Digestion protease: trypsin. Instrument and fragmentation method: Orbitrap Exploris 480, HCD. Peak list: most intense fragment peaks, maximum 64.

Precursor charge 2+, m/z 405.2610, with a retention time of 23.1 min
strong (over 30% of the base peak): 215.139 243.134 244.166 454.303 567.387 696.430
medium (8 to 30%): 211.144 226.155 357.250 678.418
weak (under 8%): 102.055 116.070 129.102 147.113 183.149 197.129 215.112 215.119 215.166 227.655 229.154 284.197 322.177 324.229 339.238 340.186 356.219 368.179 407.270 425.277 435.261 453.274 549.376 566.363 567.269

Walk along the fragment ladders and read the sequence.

Precursor m/z 405.2610, charge 2+, neutral mass 808.507 Da.

y series | from C-terminus | start H2O + H+ (19.018):
y1 147.113: +128.095 = K
y2 244.166: +97.053 = P
y3 357.250: +113.084 = L/I
y4 454.303: +97.053 = P
y5 567.387: +113.084 = L/I
y6 696.430: +129.043 = E
The whole peptide (MH+) lies 113.08 above the last y ion, matching L/I

Beginning at a proton (1.007), read the b ions from the N-terminus:
b2 243.134: +242.127 = a gap (could be E + L/I, or K + N, in either order)
b3 356.219: +113.085 = L/I
b4 453.274: +97.055 = P
Last b -> MH+ - H2O (whole peptide): 338.23 = unidentified residues

The matched peptide reads IELPLPK and has a calculated mass of 808.506 Da. The masses do not tell L from I, so that choice is not read from the ladders.

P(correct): 99%
Fragment ions: 102.055 is imm. E; 129.102 is y1-H2O; 147.113 is y1; 183.149 is int LP-CO; 211.144 is int LP; 215.139 is a2; 226.155 is y2-H2O; 227.655 is y4++; 243.134 is b2; 244.166 is y2; 284.197 is y5++; 322.177 is int ELP-H2O; 324.229 is int LPL; 339.238 is y3-H2O; 340.186 is int ELP; 356.219 is b3; 357.250 is y3; 425.277 is a4; 435.261 is b4-H2O; 453.274 is b4; 454.303 is y4; 567.387 is y5; 678.418 is y6-H2O; 696.430 is y6